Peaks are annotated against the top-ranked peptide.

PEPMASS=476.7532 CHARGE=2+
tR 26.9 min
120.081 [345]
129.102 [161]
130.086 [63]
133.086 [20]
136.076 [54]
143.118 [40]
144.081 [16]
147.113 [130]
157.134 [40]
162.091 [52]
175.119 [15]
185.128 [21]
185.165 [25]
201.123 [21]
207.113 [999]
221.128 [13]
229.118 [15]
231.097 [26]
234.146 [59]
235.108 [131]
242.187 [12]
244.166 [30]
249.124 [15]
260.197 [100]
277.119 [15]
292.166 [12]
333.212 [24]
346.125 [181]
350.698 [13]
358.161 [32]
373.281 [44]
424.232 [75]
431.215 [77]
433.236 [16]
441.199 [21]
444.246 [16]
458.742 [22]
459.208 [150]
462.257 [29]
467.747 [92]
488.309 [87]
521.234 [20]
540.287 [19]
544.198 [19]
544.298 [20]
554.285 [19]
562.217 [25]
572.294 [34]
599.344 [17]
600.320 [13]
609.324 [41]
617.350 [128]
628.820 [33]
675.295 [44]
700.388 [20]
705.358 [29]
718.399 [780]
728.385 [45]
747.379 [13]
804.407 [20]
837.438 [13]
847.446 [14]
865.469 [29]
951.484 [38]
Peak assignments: {"147.113": "y_1 +K", "260.197": "y_2 +I", "373.281": "y_3 +I", "488.309": "y_4 +D", "617.350": "y_5 +E", "718.399": "y_6 +T", "865.469": "y_7 +F", "433.236": "y_7^2+", "235.108": "b_2 +SF", "129.102": "y_1-H2O", "130.086": "y_1-NH3", "242.187": "y_2-H2O", "599.344": "y_5-H2O", "600.320": "y_5-NH3", "700.388": "y_6-H2O", "350.698": "y_6-H2O^2+", "424.232": "y_7-H2O^2+", "562.217": "b_5-H2O", "675.295": "b_6-H2O", "207.113": "a_2", "467.747": "parent-H2O^2+", "201.123": "internal DI-CO", "221.128": "internal FT-CO", "229.118": "internal DI", "231.097": "internal TE", "249.124": "internal FT", "346.125": "internal TED", "358.161": "internal EDI", "459.208": "internal TEDI", "120.081": "Imm-F"}
Putative peptide: SFTEDIIK
Probability: 99%
Formula: C43H69N9O15; Theoretical neutral mass: 951.4913 Da; Bond coverage: 7 of 7; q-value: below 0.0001; Protein: Phosphoadenosine phosphosulfate reductase (Celly_1969, F0RD90); Residues: 2-9; Precursor neutral mass: 951.492 Da
Another precursor seems to contribute: LAYKNDLFEVSK [z=3] - b_2 185.128, y_2 234.146, y_3 333.212, y_4 462.257, y_5 609.324, b_6 705.358, y_7 837.438, y_8 951.484

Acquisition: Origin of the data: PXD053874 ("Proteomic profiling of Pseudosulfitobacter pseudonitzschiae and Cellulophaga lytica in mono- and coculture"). Species in the dataset: Cellulophaga lytica and Pseudosulfitobacter pseudonitzschiae. The sample: material: cells from agar colonies; medium: RMAR agar (1.2% agar). Proteolytic enzyme: trypsin. Spectra were recorded on Orbitrap Exploris 480 using HCD fragmentation.